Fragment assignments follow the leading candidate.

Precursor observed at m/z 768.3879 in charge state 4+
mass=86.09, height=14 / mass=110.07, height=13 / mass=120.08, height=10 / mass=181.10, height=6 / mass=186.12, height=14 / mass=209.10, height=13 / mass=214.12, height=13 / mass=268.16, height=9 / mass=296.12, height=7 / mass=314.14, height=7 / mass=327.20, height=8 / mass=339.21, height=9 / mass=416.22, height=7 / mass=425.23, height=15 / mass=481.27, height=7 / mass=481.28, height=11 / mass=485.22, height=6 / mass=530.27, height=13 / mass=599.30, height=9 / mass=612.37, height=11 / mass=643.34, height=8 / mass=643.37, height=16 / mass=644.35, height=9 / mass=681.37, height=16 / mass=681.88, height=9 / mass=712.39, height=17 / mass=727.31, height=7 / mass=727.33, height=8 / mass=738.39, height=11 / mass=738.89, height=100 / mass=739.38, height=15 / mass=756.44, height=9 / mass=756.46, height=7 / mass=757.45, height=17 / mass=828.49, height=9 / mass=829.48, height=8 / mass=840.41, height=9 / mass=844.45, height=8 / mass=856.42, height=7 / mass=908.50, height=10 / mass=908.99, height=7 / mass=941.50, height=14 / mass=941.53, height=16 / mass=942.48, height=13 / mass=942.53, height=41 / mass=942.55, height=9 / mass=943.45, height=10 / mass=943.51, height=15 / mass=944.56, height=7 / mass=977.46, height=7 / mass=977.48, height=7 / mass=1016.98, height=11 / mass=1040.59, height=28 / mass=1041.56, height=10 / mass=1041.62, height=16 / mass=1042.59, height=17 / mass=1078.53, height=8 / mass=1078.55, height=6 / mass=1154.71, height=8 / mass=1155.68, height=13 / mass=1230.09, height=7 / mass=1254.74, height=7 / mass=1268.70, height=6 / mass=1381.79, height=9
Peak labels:
ion	m/z
Imm-L/I	86.09
Imm-H	110.07
Imm-F	120.08
a2	186.12
b2	214.12
b3	327.20
b5-H2O	481.28
b6	612.37
y6	727.31
y7	840.41
y14++	856.42
y16++	943.45
y8	977.46
y17++	1016.98
y9	1078.53
y21++	1230.09
Proposed sequence: NVLTAIPSELFSSFVNC(+57.02)LTHLTC(+57.02)SFGR, probability 0.90
Modified residues: carbamidomethylation on C17 and carbamidomethylation on C23; Elemental formula: C136H212N36O41S2; Precursor error: +5.6 ppm; Cleavages seen: 10 of 26; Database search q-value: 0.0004; Taxon: Homo sapiens; Observed mass: 3069.522 Da; Stretches of unproven order: N1-V2, T4-I6, P7-L10, F14-L18, T22-R27

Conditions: Taxonomy: Homo sapiens. Sample conditions: material: induced pluripotent stem cells; strain: 32R1-P32. Proteins were digested with trypsin. The experiment used TripleTOF 5600 as its mass spectrometer.